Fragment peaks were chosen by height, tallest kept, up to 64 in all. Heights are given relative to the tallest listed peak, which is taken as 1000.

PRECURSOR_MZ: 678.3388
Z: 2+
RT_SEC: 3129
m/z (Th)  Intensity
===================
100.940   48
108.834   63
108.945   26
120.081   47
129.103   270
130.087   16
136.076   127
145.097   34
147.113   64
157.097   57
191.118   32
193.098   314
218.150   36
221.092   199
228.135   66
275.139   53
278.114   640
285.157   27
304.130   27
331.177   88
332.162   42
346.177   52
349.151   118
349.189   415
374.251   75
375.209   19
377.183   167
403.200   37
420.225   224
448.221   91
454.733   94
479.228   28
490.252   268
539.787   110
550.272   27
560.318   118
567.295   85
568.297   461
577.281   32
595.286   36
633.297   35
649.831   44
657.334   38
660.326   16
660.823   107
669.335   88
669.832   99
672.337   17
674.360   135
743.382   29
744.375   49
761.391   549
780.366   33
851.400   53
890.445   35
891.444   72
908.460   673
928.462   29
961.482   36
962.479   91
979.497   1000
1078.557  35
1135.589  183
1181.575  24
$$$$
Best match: GYGVAFSNGERAK (prob. 0.99)
Chemical formula: C59H90N18O19 | Theoretical neutral mass: 1354.6630 Da | Precursor error: +0.1 ppm | Matched intensity: 87% | Bond coverage: 11 of 12 | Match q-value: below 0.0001 | Protein's organism: Mus musculus | Residues whose order the peaks leave open: G9-E10
Matched peaks:
- y1, 147.11
- y2, 218.15
- y3, 374.25
- y5, 560.32
- y6, 674.36
- y7, 761.39
- y8, 908.46
- y8^2+, 454.73
- y9, 979.50
- y9^2+, 490.25
- y10, 1078.56
- y10^2+, 539.79
- y11, 1135.59
- y11^2+, 568.30
- y12^2+, 649.83
- b2, 221.09
- b3, 278.11
- b4, 377.18
- b5, 448.22
- b6, 595.29
- y1-H2O, 129.10
- y1-NH3, 130.09
- y6-NH3, 657.33
- y7-H2O, 743.38
- y8-H2O, 890.45
- y9-H2O, 961.48
- y9-NH3, 962.48
- b6-H2O, 577.28
- a2, 193.10
- a4, 349.19
- a5, 420.23
- a6, 567.30
- prec-H2O^2+, 669.34
- prec-NH3^2+, 669.83
- int. GV, 157.10
- int. GVA, 228.14
- int. FSN, 349.15
- imm. F, 120.08
- imm. Y, 136.08

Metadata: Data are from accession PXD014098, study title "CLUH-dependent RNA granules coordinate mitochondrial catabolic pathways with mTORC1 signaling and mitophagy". Species of origin: Mus musculus. Recorded for this sample: material: primary hepatocytes; genotype: liver-specific Cluh knockout. For digestion, trypsin was used. The instrument in this experiment was Q Exactive; ions were fragmented by HCD.